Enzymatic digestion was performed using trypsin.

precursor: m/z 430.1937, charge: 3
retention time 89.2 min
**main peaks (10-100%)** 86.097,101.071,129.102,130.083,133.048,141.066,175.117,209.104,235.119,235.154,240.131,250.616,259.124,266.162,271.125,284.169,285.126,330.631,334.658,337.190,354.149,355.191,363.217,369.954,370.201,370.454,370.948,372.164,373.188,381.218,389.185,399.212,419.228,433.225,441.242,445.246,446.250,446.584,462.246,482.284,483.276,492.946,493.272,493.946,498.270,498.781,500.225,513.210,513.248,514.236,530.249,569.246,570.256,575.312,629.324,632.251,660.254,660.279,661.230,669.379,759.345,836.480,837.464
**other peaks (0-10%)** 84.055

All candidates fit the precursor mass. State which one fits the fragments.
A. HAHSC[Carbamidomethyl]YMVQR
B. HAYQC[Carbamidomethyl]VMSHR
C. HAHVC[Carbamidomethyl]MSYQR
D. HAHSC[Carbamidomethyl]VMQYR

It is B, HAYQC[Carbamidomethyl]VMSHR.

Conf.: very high, 99%
Interpreted peaks: 530.25 [y4] | 399.21 [y3] | 660.25 [b5] | 500.23 [b4] | 372.16 [b3] | 209.10 [b2] | 330.63 [b5^2+] | 175.12 [y1] | 629.32 [y5] | 101.07 [immonium Q] | 250.62 [b4^2+] | 354.15 [b3-H2O] | 513.21 [y4-NH3] | 632.25 [a5]